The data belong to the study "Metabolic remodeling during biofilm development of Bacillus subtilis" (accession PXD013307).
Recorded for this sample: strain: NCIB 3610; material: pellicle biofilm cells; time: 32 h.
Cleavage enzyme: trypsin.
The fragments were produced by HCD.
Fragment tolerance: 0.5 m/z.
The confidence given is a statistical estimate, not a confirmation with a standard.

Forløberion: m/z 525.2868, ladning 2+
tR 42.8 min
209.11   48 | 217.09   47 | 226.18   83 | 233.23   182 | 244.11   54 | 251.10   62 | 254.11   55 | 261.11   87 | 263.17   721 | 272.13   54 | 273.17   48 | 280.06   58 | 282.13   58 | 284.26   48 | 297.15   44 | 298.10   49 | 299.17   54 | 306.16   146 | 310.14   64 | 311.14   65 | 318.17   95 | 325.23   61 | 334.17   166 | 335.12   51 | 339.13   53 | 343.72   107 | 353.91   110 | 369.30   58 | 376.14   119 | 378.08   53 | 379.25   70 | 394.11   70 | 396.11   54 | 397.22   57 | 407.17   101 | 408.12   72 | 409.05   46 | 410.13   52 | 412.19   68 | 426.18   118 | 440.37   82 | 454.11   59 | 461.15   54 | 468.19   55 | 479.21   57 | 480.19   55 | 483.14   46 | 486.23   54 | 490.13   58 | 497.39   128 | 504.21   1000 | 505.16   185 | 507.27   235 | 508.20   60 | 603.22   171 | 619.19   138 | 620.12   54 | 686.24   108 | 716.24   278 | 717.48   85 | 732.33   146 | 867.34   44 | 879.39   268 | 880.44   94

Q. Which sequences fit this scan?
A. GIFLDPPYK
Confidence: 0.99

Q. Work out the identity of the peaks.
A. 310.14 = y2, 318.17 = b3, 407.17 = y3, 440.37 = y7²⁺, 486.23 = y4-H2O, 504.21 = y4, 505.16 = y4 M+1, 619.19 = y5, 620.12 = y5 M+1, 732.33 = y6, 879.39 = y7, 880.44 = y7 M+1

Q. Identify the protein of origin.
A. Putative rRNA methyltransferase YlbH (ylbH, O34331), residues 116 to 124.

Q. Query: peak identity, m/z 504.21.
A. The signal at m/z 504.21 corresponds to y4, namely the last 4 residues (PPYK), charge 1+.

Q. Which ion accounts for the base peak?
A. m/z 504.21: y4, the last 4 residues (PPYK), charge 1+.